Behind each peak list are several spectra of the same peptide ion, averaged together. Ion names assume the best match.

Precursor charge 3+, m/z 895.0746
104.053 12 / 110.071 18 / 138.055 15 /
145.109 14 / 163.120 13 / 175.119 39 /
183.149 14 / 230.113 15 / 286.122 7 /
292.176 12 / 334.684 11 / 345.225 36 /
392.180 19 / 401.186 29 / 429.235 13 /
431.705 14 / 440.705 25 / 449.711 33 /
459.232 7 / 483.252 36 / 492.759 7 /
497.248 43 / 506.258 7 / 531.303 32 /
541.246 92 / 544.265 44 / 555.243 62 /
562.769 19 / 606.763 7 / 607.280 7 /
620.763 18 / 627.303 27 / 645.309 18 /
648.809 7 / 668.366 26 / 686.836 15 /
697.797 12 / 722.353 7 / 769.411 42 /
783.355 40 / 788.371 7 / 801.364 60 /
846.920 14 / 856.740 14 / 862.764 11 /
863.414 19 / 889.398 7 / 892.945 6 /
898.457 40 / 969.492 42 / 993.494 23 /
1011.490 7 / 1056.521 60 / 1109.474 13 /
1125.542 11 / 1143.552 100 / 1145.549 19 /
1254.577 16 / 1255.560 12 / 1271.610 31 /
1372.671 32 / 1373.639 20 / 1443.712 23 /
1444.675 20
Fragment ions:
  175.119 y1 +R
  345.225 y3 +AV
  531.303 y4 +W
  668.366 y5 +H
  334.684 y5++
  769.411 y6 +T
  898.457 y7 +E
  969.492 y8 +A
  1056.521 y9 +S
  1143.552 y10 +S
  1271.610 y11 +Q
  1372.671 y12 +T
  686.836 y12++
  1443.712 y13 +A
  722.353 y13++
  892.945 y16++ +PLM
  292.176 b1 +(+144.10)-F
  429.235 b2 +H
  544.265 b3 +D
  645.309 b4 +T
  1109.474 b8
  555.243 b8++
  620.763 b9++ +M
  1125.542 y10-H2O
  1254.577 y11-NH3
  627.303 b4-H2O
  801.364 b6-H3PO4
  401.186 b6-H3PO4++
  449.711 b7-H3PO4++
  1011.490 b8-H3PO4
  506.258 b8-H3PO4++
  697.797 b11-H2O++
  889.398 prec-NH3+++
  230.113 int TQ
  104.053 imm. M
  110.071 imm. H
  145.109 tag ion
  1255.560 y11-NH3 M+1
Proposed sequence: (+144.10)-FHDTSS(+79.97)PLMATQSSAETHWAVR
Conf.: 0.80
Close rivals: (+144.10)-FHDTS(+79.97)SPLMATQSSAETHWAVR (0.20)
Positional isomers that this scan does not fully resolve.
Taxon: Mus musculus

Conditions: Derived from Mus musculus. Fragment ions were generated by HCD.